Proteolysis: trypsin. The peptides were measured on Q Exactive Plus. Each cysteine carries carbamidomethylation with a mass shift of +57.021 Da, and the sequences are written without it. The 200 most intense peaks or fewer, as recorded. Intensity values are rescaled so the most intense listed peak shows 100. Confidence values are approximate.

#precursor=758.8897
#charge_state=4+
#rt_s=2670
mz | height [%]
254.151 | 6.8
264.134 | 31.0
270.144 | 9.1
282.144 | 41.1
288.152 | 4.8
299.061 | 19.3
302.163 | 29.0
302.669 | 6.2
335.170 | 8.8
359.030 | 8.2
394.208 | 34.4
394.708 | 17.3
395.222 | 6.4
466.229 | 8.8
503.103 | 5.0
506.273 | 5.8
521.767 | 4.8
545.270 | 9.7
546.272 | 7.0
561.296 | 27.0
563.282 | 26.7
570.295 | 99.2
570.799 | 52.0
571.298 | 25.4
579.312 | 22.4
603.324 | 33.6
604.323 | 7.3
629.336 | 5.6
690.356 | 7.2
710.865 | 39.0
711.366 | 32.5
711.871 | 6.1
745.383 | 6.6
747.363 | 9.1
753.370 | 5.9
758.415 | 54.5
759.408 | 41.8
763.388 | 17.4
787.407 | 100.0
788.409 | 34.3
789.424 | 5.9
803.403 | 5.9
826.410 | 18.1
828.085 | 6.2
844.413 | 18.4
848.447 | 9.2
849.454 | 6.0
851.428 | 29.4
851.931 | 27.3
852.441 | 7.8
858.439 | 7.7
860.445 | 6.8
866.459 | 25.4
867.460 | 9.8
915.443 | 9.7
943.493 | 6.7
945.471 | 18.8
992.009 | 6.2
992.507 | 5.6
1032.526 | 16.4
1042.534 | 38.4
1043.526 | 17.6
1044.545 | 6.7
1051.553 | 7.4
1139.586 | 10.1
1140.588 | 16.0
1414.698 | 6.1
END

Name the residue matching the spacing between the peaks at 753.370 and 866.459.
Between the peaks lies a gap of 113.089, matching leucine or isoleucine (L/I), for which the residue mass is 113.084.

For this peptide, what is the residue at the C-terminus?
R, arginine.

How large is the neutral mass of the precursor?
With 1.00728 as the proton mass, (m/z − 1.00728) × 4 = 3031.530 Da.

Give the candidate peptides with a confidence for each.
SSLPSPPSLPSPPSPPSPPSPPSAPSPPSFR
Certainty: 99%

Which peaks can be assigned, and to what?
787.407 y7+, 570.295 y11++, 570.799 y11++ 13C, 282.144 PSP internal, 710.865 y14++, 1042.534 y10+, 394.208 y7++, 788.409 y7+ 13C, 603.324 y5+, 711.366 y14++ 13C, 264.134 PSP-H2O internal, 851.428 y17++, 302.163 y5++, 851.931 y17++ 13C, 561.296 y11-H2O++, 563.282 PSPPSP internal, 866.459 b9+, 571.298 y11++ 13C2, 579.312 PSPPSL internal, 945.471 y9+, 394.708 y7++ 13C, 1032.526 b11-H2O+, 1140.588 y23++, 1139.586 y11+, 867.460 b9+ 13C, 848.447 b9-H2O+, 270.144 b3-H2O+, 466.229 PSPPS internal, 858.439 y8+, 604.323 y5+ 13C, 690.356 y6+, 943.493 y19++, 745.383 y15-H2O++, 992.009 y20++, 711.871 y14++ 13C2, 849.454 b9-H2O+ 13C, 753.370 b8+, 506.273 y4+, 992.507 y20++ 13C, 521.767 y10++, 288.152 b3+

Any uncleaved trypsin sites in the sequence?
No site was missed.

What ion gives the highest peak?
m/z 787.407: y7+, the last 7 residues (PSPPSFR), charge 1+.

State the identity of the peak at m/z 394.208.
The ion observed at m/z 394.208 is y7++. It represents the last 7 residues (PSPPSFR), charge 2+.